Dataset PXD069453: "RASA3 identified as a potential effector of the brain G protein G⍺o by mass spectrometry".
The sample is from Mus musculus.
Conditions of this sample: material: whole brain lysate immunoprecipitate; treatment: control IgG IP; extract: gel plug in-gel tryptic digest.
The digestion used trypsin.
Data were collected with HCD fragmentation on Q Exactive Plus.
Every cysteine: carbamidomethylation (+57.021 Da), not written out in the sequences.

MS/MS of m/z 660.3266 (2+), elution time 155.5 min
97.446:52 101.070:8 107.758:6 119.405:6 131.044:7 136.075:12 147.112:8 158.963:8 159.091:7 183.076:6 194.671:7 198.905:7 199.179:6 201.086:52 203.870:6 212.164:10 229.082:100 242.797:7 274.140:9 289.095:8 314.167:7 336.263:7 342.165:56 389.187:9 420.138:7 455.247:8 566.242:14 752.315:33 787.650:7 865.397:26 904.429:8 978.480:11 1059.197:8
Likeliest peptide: [Acetyl]-DALLLWCQMK (strong)
Calculated monoisotopic mass: 1318.6414 Da
Explained intensity: 65%
Bonds covered: 6 of 9
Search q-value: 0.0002
Precursor neutral mass: 1318.639 Da
Order not shown by the fragments: D1-A2, C7-M9
What each peak is:
mz,ion
229.082,b(2)
342.165,b(3)
201.086,a(2)
752.315,y(5)
865.397,y(6)
566.242,y(4)
978.480,y(7)
389.187,y(3)-NH3
147.112,y(1)
455.247,b(4)
289.095,internal-CQ
101.070,imm(Q)
314.167,a(3)
159.091,imm(W)